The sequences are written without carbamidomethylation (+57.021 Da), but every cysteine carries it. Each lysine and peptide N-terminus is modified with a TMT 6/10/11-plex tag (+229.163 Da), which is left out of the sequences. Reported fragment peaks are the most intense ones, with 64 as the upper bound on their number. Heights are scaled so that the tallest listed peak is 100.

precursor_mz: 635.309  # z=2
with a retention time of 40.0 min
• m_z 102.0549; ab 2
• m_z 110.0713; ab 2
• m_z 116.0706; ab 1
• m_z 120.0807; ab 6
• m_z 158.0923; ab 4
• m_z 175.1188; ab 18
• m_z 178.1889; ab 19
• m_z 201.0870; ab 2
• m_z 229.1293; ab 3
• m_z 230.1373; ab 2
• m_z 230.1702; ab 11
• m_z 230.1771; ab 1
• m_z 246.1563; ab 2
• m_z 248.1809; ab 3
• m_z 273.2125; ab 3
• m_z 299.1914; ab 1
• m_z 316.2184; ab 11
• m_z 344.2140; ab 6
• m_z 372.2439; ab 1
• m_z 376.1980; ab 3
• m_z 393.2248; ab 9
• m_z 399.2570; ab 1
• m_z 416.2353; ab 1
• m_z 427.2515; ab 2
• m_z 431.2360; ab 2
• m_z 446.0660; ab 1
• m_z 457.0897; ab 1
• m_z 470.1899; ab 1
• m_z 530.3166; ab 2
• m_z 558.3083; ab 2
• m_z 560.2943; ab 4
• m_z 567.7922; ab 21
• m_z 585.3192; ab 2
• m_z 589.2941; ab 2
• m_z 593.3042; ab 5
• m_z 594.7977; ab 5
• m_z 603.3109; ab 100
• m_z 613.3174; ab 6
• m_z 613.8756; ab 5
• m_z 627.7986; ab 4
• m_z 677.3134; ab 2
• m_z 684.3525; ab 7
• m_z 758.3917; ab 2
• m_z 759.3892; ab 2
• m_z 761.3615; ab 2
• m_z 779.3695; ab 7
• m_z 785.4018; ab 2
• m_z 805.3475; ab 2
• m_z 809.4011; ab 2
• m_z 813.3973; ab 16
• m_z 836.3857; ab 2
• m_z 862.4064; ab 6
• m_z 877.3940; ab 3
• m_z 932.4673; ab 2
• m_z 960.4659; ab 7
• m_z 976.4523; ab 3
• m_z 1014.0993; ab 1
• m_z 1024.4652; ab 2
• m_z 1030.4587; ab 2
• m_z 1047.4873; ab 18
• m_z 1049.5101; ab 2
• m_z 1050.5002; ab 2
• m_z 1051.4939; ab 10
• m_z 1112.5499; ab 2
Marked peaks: immonium E at 102.0549; immonium F at 120.0807; y(1)-NH3 at 158.0923; y(1) at 175.1188; y(2)-NH3 at 229.1293; intact tag at 230.1702; y(2) at 246.1563; a(1) at 316.2184; b(1) at 344.2140; y(3)-NH3 at 376.1980; y(3) at 393.2248; b(2)-CH4SO at 427.2515; y(5) at 593.3042; p-CH4SO++ at 603.3109; b(4)-CH4SO at 613.3174; b(4) at 677.3134; b(5)-CH4SO at 684.3525; y(7)-H2O at 761.3615; y(7) at 779.3695; b(6)-CH4SO at 813.3973; y(8)-CH4SO at 862.4064; b(6) at 877.3940; b(7)-CH4SO at 960.4659; b(7) at 1024.4652
Ranking:
* NM[Oxidation]GEAEFAR (secure)
Calculated mass: 1268.6022 Da | Explained intensity: 62% | Bond coverage: 6 of 8 | Measured neutral mass: 1268.603 Da

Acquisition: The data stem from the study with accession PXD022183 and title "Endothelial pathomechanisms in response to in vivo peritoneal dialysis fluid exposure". Species: Homo sapiens. The protease here was trypsin. Setup: Q Exactive, HCD.